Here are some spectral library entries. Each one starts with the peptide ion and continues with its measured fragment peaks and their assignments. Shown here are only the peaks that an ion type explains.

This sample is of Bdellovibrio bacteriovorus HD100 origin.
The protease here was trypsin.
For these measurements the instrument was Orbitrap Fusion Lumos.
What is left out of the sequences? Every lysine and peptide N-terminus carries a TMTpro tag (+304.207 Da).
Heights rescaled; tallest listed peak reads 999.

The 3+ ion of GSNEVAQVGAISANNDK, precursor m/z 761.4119
200.103	131	internal-AQ
201.123	25	internal-IS
228.134	78	internal-QV
285.155	60	internal-QVG
299.171	60	internal-VAQ
305.214	87	whole tag
356.192	49	internal-AQVG
451.319	316	y(1)
545.295	266	b(3)-H2O
563.310	92	b(3)
566.346	197	y(2)
663.363	27	y(3)-NH3
664.357	40	a(4)
680.389	200	y(3)
692.352	999	b(4)
763.425	48	a(5)
777.405	83	y(4)-NH3
791.420	589	b(5)
794.431	285	y(4)
848.443	43	y(5)-NH3
862.457	535	b(6)
865.468	198	y(5)
934.483	35	y(6)-H2O
935.474	106	y(6)-NH3
952.499	453	y(6)
962.518	51	a(7)
990.515	375	b(7)
1048.560	23	y(7)-NH3
1065.586	85	y(7)
1089.584	97	b(8)
1146.605	75	b(9)
1176.613	55	y(9)-NH3
1193.641	154	y(9)
1217.641	97	b(10)
1292.700	32	y(10)
Chance of being right: 0.99